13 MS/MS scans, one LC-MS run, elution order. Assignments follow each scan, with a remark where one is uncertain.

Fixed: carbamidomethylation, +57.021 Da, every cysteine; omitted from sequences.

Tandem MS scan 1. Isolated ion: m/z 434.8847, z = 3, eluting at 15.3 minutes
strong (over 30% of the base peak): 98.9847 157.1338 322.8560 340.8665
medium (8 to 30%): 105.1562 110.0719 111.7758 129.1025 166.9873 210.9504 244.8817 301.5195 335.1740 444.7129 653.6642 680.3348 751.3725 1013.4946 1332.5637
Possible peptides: {"AITEHAHAHGMK": 0.90}
Peak identities:
157.13 → a2
110.07 → H immonium
751.37 → y7
444.71 → y8 2+
335.17 → y3
680.33 → y6
129.10 → y1-H2O

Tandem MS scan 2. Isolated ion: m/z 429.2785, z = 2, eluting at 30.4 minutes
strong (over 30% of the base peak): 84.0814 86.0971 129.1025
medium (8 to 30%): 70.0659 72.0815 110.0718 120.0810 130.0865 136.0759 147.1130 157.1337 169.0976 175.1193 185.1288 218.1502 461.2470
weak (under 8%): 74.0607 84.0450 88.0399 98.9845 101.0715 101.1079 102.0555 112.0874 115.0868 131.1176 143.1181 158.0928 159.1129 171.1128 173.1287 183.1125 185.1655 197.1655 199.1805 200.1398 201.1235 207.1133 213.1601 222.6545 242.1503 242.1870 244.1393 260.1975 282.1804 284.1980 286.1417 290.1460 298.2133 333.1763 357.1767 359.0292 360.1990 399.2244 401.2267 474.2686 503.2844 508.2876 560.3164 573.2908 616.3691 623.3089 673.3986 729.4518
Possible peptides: {"KLLGLDAK": 0.99}
Species: Streptomyces peucetius
Peak identities:
86.10 → L/I immonium
129.10 → y1-H2O
84.08 → K-NH3 immonium
218.15 → y2
147.11 → y1
130.09 → y1-NH3
616.37 → y6
503.28 → y5
200.14 → y2-H2O
101.11 → a1
201.12 → y2-NH3
333.18 → y3
286.14 → internal GLD
399.22 → internal LGLD
357.18 → internal GLDA
729.45 → y7
242.19 → b2
88.04 → D immonium
284.20 → internal LLG
Probable second peptide in the scan: IALVTGGAR (2+, m/z 429.26): y1 175.12, b2 185.13, b3 298.21, y4 360.20, y5 461.25, y6 560.32, y7 673.40

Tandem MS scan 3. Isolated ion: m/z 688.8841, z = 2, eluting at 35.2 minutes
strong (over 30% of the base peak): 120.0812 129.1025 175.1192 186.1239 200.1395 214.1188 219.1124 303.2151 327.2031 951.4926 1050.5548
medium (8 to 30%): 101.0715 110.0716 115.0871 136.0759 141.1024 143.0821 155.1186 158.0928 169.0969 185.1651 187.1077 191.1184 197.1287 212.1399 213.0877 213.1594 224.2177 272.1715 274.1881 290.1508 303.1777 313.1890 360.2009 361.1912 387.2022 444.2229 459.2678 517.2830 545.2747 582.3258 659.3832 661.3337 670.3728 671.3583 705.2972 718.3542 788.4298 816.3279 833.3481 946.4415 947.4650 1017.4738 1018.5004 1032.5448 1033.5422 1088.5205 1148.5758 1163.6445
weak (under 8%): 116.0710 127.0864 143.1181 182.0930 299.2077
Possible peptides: {"NVLVYEQIDKR": 0.99}
Peak identities:
186.12 → a2
175.12 → y1
214.12 → b2
951.49 → y7
327.20 → b3
303.22 → y2
1050.55 → y8
1163.64 → y9
136.08 → Y immonium
1033.54 → y8-NH3
101.07 → Q immonium
185.17 → internal VL-CO
788.43 → y6
582.33 → y9 2+
158.09 → y1-NH3
1032.54 → y8-H2O
659.38 → y5
213.16 → internal VL
299.21 → a3

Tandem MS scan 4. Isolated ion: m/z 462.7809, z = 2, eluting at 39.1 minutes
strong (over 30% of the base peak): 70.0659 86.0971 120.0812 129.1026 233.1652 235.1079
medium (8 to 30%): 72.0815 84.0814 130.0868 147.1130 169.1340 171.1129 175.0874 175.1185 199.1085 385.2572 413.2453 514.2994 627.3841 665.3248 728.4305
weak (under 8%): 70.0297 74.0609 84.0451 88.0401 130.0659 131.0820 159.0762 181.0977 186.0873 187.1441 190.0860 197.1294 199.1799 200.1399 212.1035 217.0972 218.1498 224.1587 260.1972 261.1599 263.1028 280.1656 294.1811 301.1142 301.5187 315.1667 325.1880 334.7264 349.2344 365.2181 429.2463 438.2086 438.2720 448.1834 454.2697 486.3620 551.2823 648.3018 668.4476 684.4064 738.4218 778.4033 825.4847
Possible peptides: {"VPTLEPLR": 0.99}
Species: Streptomyces peucetius
Peak identities:
70.07 → P immonium
86.10 → L/I immonium
413.25 → y7 2+
728.43 → y6
627.38 → y5
385.26 → y3
72.08 → V immonium
169.13 → a2
514.30 → y4
175.12 → y1
197.13 → b2
74.06 → T immonium
825.48 → y7
454.27 → p-NH3 2+
280.17 → b3-H2O
84.05 → E-H2O immonium

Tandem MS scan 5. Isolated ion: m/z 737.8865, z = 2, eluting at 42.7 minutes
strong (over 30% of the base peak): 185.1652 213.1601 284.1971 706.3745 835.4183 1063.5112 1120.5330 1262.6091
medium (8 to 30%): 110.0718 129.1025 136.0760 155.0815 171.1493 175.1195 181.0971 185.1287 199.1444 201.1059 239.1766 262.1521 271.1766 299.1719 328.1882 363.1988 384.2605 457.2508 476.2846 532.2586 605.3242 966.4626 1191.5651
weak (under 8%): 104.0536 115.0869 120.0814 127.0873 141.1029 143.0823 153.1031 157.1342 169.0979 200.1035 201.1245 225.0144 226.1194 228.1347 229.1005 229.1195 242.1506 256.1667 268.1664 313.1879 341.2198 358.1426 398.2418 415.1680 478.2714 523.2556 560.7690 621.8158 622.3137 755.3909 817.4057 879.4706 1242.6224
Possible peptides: {"VLAAGPMETELTSR": 0.99}
Species: Streptomyces peucetius
Peak identities:
213.16 → b2
185.17 → a2
1120.53 → y10
1063.51 → y9
284.20 → b3
1262.61 → y12
706.37 → y6
835.42 → y7
1191.57 → y11
532.26 → y9 2+
966.46 → y8
155.08 → internal GP
175.12 → y1
185.13 → internal LA
476.28 → y4
605.32 → y5
363.20 → y3
262.15 → y2
201.11 → internal PM-CO
358.14 → internal PME
200.10 → internal AAG
115.09 → internal AA-CO
560.77 → y10 2+
256.17 → internal LAA
313.19 → internal LAAG
127.09 → internal GP-CO
157.13 → internal LA-CO
229.10 → internal PM
143.08 → internal AA
226.12 → internal AGP
104.05 → M immonium
415.17 → internal GPME
523.26 → y9-H2O 2+
817.41 → y7-H2O

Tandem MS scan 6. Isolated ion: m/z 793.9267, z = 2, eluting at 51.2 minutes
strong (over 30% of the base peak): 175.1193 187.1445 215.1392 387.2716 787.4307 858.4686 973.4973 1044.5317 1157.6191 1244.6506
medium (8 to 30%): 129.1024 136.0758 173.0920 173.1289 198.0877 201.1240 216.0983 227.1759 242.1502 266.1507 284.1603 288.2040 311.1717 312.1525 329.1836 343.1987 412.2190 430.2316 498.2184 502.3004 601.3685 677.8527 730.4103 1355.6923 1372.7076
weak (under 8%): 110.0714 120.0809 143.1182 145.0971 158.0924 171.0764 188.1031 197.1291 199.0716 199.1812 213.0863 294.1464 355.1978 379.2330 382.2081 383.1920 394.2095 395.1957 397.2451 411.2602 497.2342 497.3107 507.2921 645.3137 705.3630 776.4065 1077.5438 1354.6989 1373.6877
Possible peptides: {"TLQSLADAGEVDVLR": 0.99}
Species: Streptomyces peucetius
Peak identities:
1044.53 → y10
187.14 → a2
858.47 → y8
973.50 → y9
1244.65 → y12
787.43 → y7
387.27 → y3
175.12 → y1
215.14 → b2
1157.62 → y11
198.09 → internal QS-H2O
216.10 → internal QS
601.37 → y5
412.22 → b4-H2O
311.17 → internal LQS-H2O
343.20 → b3
242.15 → internal LQ
677.85 → y13-H2O 2+
329.18 → internal LQS
173.13 → internal SL-CO
502.30 → y4
288.20 → y2
1355.69 → y13-NH3
430.23 → b4
730.41 → y6
201.12 → internal SL
1372.71 → y13
188.10 → internal QS-CO
158.09 → y1-NH3
197.13 → b2-H2O
1354.70 → y13-H2O

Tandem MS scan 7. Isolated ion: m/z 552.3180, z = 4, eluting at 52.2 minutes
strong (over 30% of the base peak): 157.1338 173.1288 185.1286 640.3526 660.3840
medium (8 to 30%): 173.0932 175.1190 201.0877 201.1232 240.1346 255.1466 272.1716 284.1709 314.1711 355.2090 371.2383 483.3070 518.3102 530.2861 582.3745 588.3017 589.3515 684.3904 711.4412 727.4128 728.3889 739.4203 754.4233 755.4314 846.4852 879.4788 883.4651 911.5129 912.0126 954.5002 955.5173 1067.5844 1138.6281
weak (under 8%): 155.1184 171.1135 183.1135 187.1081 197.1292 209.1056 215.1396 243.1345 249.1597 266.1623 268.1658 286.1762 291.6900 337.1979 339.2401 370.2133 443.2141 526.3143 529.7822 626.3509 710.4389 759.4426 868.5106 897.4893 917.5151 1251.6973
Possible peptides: {"ALTVAELEKLAIAEGDVKAHK": 0.99}
Peak identities:
157.13 → a2
185.13 → b2
954.50 → y9
755.43 → b15 2+
754.42 → y7
912.01 → y17 2+ isotope
883.47 → y8
582.37 → y5
355.21 → y3
911.51 → y17 2+
284.17 → y2
1138.63 → y11
483.31 → y4
1067.58 → y10
314.17 → internal AEL
266.16 → y2-H2O
917.52 → b18-H2O 2+
268.17 → b3-H2O
286.18 → b3
626.35 → y12 2+
291.69 → y5 2+
1251.70 → y12
337.20 → y3-H2O
443.21 → internal AELE

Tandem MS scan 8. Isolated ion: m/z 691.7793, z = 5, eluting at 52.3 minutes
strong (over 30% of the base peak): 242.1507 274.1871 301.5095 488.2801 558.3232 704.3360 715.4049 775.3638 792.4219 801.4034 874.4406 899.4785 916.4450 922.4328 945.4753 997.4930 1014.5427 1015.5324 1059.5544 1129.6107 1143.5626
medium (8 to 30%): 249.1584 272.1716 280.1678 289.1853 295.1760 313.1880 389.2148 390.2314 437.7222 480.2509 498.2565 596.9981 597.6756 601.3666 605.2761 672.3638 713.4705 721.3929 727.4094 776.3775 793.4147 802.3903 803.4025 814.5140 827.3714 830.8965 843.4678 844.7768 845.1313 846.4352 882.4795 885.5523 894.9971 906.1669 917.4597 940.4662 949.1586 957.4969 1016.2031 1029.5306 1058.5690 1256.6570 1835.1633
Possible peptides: {"QIAPSLEAIAAEHGDKIQVVKLNIDENPATAAK": 0.90}
Species: Streptomyces peucetius
Peak identities:
558.32 → y6
916.45 → y9
242.15 → b2
792.42 → b8-H2O
1143.56 → y11
801.40 → y8
1029.53 → y10
672.36 → y7
793.41 → b8-NH3
1256.66 → y12
721.39 → b7-H2O
498.26 → internal PSLEA
882.48 → y25 3+
295.18 → b3-H2O
313.19 → b3
480.25 → b5-NH3
844.78 → y24 3+
906.17 → y26 3+
289.19 → y3
949.16 → y27 3+
390.23 → y4
Probable second peptide in the scan: AFRDDVVAAIGNQNLVDVR (3+, m/z 691.37): y2 274.19, y3 389.21, y4 488.28, y5 601.37, b6 704.34, y6 715.40, b7 803.40, y7 843.47, b8 874.44, b9 945.48

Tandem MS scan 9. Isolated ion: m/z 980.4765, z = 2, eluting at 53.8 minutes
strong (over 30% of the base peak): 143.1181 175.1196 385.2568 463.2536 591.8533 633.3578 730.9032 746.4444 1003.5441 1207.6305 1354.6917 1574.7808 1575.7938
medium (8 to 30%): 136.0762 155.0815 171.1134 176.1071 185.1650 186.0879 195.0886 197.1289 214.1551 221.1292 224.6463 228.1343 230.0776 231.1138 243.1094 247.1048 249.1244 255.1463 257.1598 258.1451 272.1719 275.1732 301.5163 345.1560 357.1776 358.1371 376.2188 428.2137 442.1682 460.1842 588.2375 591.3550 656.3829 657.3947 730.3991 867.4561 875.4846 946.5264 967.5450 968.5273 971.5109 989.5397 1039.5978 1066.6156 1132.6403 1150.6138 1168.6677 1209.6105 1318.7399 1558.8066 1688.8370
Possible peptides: {"FTDGGQFGFGAEIGISTQK": 0.99}
Species: Streptomyces peucetius
Peak identities:
463.25 → y4
1207.63 → y12
1003.54 → y10
633.36 → y6
1354.69 → y13
746.44 → y7
1150.61 → y11
358.14 → internal DGGQ
376.22 → y3
221.13 → a2
230.08 → internal DGG
875.48 → y8
258.15 → y2-NH3
249.12 → b2
243.11 → internal GGQ
946.53 → y9
460.18 → b5-H2O
275.17 → y2
588.24 → b6-H2O
231.11 → b2-H2O
257.16 → y2-H2O

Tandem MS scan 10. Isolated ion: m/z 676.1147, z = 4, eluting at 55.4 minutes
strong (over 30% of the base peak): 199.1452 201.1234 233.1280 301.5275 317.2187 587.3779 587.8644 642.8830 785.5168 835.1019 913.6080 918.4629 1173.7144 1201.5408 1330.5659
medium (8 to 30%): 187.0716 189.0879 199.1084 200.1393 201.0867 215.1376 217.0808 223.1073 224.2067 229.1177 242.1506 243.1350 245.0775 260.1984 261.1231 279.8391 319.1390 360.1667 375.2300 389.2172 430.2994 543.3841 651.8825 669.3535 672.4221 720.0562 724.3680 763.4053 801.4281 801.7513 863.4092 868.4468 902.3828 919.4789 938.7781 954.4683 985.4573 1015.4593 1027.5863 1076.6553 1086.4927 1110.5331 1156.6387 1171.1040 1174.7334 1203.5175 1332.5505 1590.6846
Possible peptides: {"VVTDEAAREELADEPYKLELIGLK": 0.50, "VVTDEAAREELADEPYKLELIGIK": 0.50}
Peak identities under the best match:
199.15 → b2
835.10 → y22 3+
317.22 → y3
785.52 → y7
642.88 → y11-H2O 2+
913.61 → y8
1173.71 → y10
672.42 → y6
1076.66 → y9
543.38 → y5
801.43 → y21 3+
430.30 → y4
389.22 → internal PYK
954.47 → b9-NH3
651.88 → y11 2+
260.20 → y2
720.06 → y19 3+

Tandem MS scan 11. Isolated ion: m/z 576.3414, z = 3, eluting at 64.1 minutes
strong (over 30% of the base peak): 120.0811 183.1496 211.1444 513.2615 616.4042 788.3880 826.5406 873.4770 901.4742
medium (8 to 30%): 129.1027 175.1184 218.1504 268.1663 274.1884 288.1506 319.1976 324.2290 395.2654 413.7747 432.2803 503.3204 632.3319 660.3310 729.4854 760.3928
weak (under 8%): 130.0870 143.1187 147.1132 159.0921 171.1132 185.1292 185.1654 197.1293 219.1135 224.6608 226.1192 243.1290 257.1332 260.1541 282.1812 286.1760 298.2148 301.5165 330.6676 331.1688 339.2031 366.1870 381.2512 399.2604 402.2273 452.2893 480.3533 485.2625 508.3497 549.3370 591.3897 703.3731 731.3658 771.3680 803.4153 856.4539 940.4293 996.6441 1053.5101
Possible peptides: {"RMPQFAGLPIIALTAK": 0.99}
Species: Streptomyces peucetius
Peak identities:
788.39 → b7
826.54 → y8
183.15 → internal LP-CO
873.48 → a8
120.08 → F immonium
616.40 → y6
513.26 → b4
211.14 → internal LP
901.47 → b8
395.27 → internal PIIA
413.77 → y8 2+
503.32 → y5
660.33 → b5
324.23 → internal LPI
760.39 → a7
319.20 → y3
129.10 → y1-H2O
632.33 → a5
729.49 → y7
432.28 → y4
288.15 → b2
218.15 → y2
268.17 → internal GLP
508.35 → internal PIIAL
339.20 → internal AGLP
143.12 → internal GL-CO
996.64 → y10
185.13 → internal IA
147.11 → y1
366.19 → b6 2+
298.21 → internal IIA
257.13 → b4 2+
731.37 → b6
226.12 → internal PQ
130.09 → y1-NH3
171.11 → internal GL
771.37 → b7-NH3
330.67 → b5 2+
399.26 → internal IALT
485.26 → a4
260.15 → a2
381.25 → internal GLPI
286.18 → internal ALT
703.37 → a6
219.11 → internal FA

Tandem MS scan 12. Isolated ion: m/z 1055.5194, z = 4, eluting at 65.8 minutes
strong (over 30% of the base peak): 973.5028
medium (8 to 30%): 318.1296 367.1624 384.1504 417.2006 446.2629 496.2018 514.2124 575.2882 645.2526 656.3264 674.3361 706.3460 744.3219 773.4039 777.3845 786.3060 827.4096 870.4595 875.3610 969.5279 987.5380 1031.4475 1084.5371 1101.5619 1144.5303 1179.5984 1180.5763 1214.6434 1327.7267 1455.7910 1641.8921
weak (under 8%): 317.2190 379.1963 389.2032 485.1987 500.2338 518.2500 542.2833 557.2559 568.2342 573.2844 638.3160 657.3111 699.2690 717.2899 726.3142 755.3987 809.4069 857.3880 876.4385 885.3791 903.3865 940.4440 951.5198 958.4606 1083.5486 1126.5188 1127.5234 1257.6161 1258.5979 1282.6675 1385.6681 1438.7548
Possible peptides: {"TTDVTGVVTLPEGTEMVMPGDNTTMSVQLIQPVAMEEGLK": 0.90}
Species: Streptomyces peucetius
Peak identities:
973.50 → y9
1101.56 → y10
1084.54 → y10-NH3
674.34 → b7
1214.64 → y11
777.38 → y7
656.33 → b7-H2O
514.21 → internal PEGTE
969.53 → b10-H2O
706.35 → y6
318.13 → b3
987.54 → b10
1327.73 → y12
1455.79 → y13
645.25 → internal PEGTEM
1179.60 → y22 2+
446.26 → y4
773.40 → b8
417.20 → b4
1641.89 → y15
384.15 → internal PGDN
317.22 → y3
1083.55 → y10-H2O
500.23 → b5-H2O
1438.75 → y13-NH3
755.40 → b8-H2O
557.26 → b6-H2O
389.20 → a4
542.28 → y10-H2O 2+
518.25 → b5
485.20 → internal PGDNT

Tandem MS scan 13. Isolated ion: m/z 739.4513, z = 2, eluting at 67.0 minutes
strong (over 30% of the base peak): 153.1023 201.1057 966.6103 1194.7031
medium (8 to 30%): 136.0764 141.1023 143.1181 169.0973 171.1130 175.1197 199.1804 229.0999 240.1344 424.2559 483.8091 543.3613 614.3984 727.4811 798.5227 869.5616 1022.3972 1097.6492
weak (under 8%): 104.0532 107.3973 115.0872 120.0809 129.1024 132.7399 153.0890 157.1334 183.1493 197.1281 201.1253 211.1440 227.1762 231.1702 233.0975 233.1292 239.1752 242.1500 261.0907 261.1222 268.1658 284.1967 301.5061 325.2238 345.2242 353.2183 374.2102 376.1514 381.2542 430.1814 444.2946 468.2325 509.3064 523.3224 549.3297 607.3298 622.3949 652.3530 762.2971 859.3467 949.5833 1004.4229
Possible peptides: {"GLIPMPAALAVVGLR": 0.99}
Peak identities:
966.61 → y10
1194.70 → y12
201.11 → internal PM-CO
153.10 → b2-H2O
483.81 → y10 2+
798.52 → y8
614.40 → y6
240.13 → internal PAA
169.10 → internal PA
229.10 → internal PM
171.11 → b2
869.56 → y9
727.48 → y7
143.12 → a2
543.36 → y5
141.10 → internal PA-CO
1097.65 → y11
199.18 → internal LI-CO
175.12 → y1
424.26 → internal PAALA
444.29 → y4
345.22 → y3
353.22 → internal PAAL
284.20 → b3
211.14 → internal IP
227.18 → internal LI
381.25 → b4
523.32 → internal PAALAV
183.15 → internal IP-CO
549.33 → y11 2+
104.05 → M immonium
949.58 → y10-NH3

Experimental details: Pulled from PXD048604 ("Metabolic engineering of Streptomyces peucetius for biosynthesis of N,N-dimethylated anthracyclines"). Sample organism: Streptomyces peucetius subsp. caesius. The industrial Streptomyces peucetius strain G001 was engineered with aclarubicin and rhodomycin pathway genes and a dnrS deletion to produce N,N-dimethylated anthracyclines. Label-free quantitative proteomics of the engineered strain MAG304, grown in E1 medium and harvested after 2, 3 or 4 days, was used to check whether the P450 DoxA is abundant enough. Proteins were proteolysed with trypsin. MS instrument: Q Exactive HF | fragmentation: HCD.